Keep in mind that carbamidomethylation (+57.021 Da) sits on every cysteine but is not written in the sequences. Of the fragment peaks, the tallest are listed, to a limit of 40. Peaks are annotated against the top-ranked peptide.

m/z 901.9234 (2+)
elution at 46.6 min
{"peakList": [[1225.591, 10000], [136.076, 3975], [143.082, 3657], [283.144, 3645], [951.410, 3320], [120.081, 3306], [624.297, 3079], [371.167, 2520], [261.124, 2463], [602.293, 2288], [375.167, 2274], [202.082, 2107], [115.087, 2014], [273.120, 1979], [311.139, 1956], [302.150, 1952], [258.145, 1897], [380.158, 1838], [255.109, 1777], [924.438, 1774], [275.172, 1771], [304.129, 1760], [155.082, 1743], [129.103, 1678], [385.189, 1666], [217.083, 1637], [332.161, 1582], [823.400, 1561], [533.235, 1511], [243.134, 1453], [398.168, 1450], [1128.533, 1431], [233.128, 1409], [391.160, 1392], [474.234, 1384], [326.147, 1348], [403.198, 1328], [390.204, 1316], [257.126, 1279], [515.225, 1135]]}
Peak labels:
115.087,a2
120.081,immonium F
129.103,y1-H2O
136.076,immonium Y
143.082,b2
155.082,PG internal
202.082,NS internal
233.128,YP-CO internal
255.109,ANS-H2O internal
257.126,AAN internal
258.145,y2-NH3
261.124,YP internal
273.120,ANS internal
275.172,y2
302.150,PGF internal
311.139,b4-NH3
390.204,y3
391.160,FDQ internal
398.168,b5-NH3
403.198,PGFT internal
474.234,PGFTA internal
602.293,PGFTAQ internal
624.297,y5
823.400,y7
924.438,y8
1128.533,y10
1225.591,y11
Sequence: AAANSYPGFTAQSFDQK
Posterior probability: 99%
Alternative assignments: none found
Mods: none
Monoisotopic mass: 1801.8271 Da
Mass error: +2.8 ppm
Explained intensity: 71%
Residues the ladder does not order: A3-Y6, G8-F9, A11-Q12, S13-F14, Q16-K17

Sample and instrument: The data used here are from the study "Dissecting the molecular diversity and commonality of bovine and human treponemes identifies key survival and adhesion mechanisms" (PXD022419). Experimental condition: material: cell pellet. Protease for the digest: trypsin. Instrument = Q Exactive.